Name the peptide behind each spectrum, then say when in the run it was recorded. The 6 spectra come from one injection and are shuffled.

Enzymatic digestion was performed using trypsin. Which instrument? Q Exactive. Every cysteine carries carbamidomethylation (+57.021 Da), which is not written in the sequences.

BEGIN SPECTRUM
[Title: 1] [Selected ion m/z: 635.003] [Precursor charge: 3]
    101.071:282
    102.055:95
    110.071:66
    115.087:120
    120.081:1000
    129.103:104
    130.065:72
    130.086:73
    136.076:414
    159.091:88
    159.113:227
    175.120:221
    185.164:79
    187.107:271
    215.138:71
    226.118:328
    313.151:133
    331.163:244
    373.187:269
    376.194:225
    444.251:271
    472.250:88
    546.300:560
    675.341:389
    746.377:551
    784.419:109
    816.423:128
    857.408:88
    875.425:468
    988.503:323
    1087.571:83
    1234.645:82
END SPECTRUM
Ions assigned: imm. F at 120.081; y5 at 546.300; y7 at 746.377; y8 at 875.425; y6 at 675.341; internal PQ at 226.118; y9 at 988.503; imm. Q at 101.071; b4 at 444.251; internal PQF at 373.187; b3 at 331.163; y3 at 376.194; y1 at 175.120; b3-H2O at 313.151; b7 at 816.423; imm. E at 102.055; y4-NH3 at 472.250; y8-H2O at 857.408; y10 at 1087.571; y11 at 1234.645
Sequences that fit: {"TTQIPQFVLEAEGLSNR": "99%"}
tR = 164.3 min

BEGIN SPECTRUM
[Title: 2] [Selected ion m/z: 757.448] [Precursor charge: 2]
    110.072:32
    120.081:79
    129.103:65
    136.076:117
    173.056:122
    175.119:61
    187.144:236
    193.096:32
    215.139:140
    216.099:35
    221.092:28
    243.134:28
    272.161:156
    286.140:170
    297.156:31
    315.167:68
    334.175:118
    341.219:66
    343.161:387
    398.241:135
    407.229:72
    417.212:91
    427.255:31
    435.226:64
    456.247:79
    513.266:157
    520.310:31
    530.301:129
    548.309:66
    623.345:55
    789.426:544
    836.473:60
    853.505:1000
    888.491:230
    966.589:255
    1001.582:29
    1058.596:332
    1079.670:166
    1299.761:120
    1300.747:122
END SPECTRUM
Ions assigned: y7 at 853.505; y8 at 966.589; a2 at 187.144; y9 at 1079.670; b3 at 272.161; b2 at 215.139; b5-H2O at 530.301; y11 at 1299.761; internal LGY at 334.175; imm. Y at 136.076; b4-H2O at 417.212; imm. F at 120.081; a4 at 407.229; b5 at 548.309; b4 at 435.226; y1 at 175.119; y7-NH3 at 836.473; internal GY-CO at 193.096; imm. H at 110.072; a5 at 520.310; y7^2+ at 427.255; internal GY at 221.092
Sequences that fit: {"TLGYLIPAFIHLR": "99%"}
tR = 182.3 min

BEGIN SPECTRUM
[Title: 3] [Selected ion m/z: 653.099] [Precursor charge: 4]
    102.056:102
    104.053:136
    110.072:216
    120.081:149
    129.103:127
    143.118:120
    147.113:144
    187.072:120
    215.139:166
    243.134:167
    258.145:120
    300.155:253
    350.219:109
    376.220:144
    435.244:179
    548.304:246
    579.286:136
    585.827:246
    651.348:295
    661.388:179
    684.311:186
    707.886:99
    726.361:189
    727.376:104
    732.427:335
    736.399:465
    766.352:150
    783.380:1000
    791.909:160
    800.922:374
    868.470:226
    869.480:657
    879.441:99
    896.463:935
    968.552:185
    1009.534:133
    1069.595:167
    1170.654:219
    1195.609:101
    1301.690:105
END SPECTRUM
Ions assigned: b7 at 783.380; b8 at 896.463; y8 at 869.480; y14^2+ at 736.399; y15^2+ at 800.922; y7 at 732.427; y12^2+ at 651.348; internal IEG at 300.155; y11^2+ at 585.827; y5 at 548.304; a8 at 868.470; y11 at 1170.654; imm. H at 110.072; b6 at 726.361; y9 at 968.552; y8^2+ at 435.244; y6 at 661.388; internal IE at 243.134; y10 at 1069.595; internal IT at 215.139; y15-H2O^2+ at 791.909; b7-NH3 at 766.352; imm. F at 120.081; y3 at 376.220; y1 at 147.113; b5 at 579.286; imm. M at 104.053; y1-H2O at 129.103; internal EG at 187.072; y2-NH3 at 258.145; b3 at 350.219; y12 at 1301.690; imm. E at 102.056; b11 at 1195.609; y13^2+ at 707.886; b8-NH3 at 879.441
Sequences that fit: {"VIHDNFGIIEGLMTTVHAITATQK": "99%"}
tR = 226.2 min

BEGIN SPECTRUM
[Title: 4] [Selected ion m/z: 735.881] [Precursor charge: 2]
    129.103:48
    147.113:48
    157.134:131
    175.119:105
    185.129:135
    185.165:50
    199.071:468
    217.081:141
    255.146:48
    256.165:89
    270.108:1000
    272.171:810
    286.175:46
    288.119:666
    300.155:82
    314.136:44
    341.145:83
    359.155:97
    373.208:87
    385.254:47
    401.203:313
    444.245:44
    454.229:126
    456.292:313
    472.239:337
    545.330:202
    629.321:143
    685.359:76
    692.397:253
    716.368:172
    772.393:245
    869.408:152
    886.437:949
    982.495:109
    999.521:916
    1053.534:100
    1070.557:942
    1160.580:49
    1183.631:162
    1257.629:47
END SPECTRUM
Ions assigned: b3-H2O at 270.108; y8 at 886.437; y10 at 1070.557; y9 at 999.521; y2 at 272.171; b3 at 288.119; b2-H2O at 199.071; b5 at 472.239; b4 at 401.203; y4 at 456.292; y7 at 772.393; y11 at 1183.631; y8-NH3 at 869.408; b2 at 217.081; internal AL at 185.129; internal AL-CO at 157.134; b5-H2O at 454.229; y9-NH3 at 982.495; y1 at 175.119; y10-NH3 at 1053.534; internal ALA at 256.165; a4 at 373.208; internal DAI at 300.155; y6 at 685.359; y2-NH3 at 255.146; y3 at 385.254; internal TAL at 286.175; a5 at 444.245
Sequences that fit: {"DTALAINSNDAIPR": "99%"}
tR = 95.0 min

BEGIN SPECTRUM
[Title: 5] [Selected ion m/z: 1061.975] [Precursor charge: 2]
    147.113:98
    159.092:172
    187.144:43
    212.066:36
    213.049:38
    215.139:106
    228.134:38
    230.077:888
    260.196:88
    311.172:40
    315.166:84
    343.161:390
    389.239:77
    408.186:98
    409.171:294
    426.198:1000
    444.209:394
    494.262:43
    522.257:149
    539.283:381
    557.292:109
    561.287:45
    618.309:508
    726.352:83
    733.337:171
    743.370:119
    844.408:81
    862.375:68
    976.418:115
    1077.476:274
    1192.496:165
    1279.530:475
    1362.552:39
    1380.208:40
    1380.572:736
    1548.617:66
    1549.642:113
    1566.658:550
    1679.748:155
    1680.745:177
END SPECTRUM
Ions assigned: b4-H2O at 426.198; b2 at 230.077; y13 at 1380.572; y14 at 1566.658; y6 at 618.309; y12 at 1279.530; b4 at 444.209; b3 at 343.161; b5-H2O at 539.283; y10 at 1077.476; y15 iso1 at 1680.745; imm. W at 159.092; y7 at 733.337; y11 at 1192.496; y15 at 1679.748; b6 at 743.370; y9 at 976.418; y14-NH3 at 1549.642; b5 at 557.292; internal LT at 215.139; y1 at 147.113; y2 at 260.196; a3 at 315.166; b6-NH3 at 726.352; y3 at 389.239; y8 at 862.375; y5 at 561.287; internal LT-CO at 187.144; y13-H2O at 1362.552; b2-NH3 at 213.049; internal NL at 228.134; b2-H2O at 212.066
Sequences that fit: {"DNLTLWTSDTNEDGGDEIK": "99%"}
tR = 126.1 min

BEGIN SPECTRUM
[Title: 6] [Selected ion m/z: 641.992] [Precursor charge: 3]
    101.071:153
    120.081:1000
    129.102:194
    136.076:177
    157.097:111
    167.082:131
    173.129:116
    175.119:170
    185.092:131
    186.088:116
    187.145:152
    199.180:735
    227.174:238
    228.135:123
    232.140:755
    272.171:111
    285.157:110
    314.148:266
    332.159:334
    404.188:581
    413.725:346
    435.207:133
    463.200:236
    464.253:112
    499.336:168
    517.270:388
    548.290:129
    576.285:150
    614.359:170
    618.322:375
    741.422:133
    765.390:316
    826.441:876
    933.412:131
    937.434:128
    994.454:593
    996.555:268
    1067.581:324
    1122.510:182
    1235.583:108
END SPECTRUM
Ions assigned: imm. F at 120.081; y2 at 232.140; a2 at 199.180; y10 at 994.454; y4 at 404.188; y5 at 517.270; y6 at 618.322; internal PSF at 332.159; y7 at 765.390; internal PSF-H2O at 314.148; b2 at 227.174; internal PSFM at 463.200; y11 at 1122.510; y1 at 175.119; imm. Q at 101.071; internal PSFMI at 576.285; internal PS at 185.092; internal PS-H2O at 167.082; y9 at 937.434; internal PS-CO at 157.097; y12 at 1235.583
Sequences that fit: {"IIPSFMIQGGDFTLGDGR": "99%"}
Apparently also in the isolation window: QGVLTLFVAGLPDDVKPR (3+, m/z 642.37): b2 at 186.088; y2 at 272.171; b3 at 285.157; y4 at 499.336; y5 at 614.359; y7 at 826.441; y10 at 1067.581
tR = 177.5 min